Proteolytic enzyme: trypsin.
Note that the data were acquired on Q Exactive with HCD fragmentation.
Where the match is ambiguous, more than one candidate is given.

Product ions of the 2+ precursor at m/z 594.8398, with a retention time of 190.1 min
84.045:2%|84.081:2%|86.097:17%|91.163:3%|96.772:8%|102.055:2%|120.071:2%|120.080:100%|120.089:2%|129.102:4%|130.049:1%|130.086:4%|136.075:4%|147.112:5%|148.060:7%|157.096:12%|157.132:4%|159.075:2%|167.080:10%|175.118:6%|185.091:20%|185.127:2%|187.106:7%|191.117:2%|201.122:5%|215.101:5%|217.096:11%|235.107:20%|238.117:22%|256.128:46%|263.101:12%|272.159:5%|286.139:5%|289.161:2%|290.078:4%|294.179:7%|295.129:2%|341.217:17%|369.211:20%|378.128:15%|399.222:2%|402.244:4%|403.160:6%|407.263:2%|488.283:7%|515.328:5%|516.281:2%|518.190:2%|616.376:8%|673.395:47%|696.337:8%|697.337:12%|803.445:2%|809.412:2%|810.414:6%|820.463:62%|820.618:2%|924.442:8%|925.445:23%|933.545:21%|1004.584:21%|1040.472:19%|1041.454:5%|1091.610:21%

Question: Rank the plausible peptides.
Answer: PSALFGTLLNR
Confidence in the match: 0.99

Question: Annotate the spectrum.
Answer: 86.10 (imm(L/I)) | 120.08 (imm(F)) | 157.10 (a2+) | 157.13 (internal-AL-CO) | 159.08 (internal-SA) | 167.08 (b2-H2O+) | 175.12 (y1+) | 185.09 (b2+) | 185.13 (internal-AL) | 238.12 (b3-H2O+) | 256.13 (b3+) | 272.16 (internal-SAL) | 289.16 (y2+) | 341.22 (a4+) | 369.21 (b4+) | 402.24 (y3+) | 488.28 (a5+) | 515.33 (y4+) | 516.28 (b5+) | 616.38 (y5+) | 673.40 (y6+) | 820.46 (y7+) | 933.55 (y8+) | 1004.58 (y9+) | 1091.61 (y10+)

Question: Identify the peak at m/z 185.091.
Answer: You are looking at b2+ at m/z 185.091, which corresponds to the first 2 residues (PS), charge 1+.

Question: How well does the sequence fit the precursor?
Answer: m/z calculated: 594.8404. Resulting error: -1.0 ppm.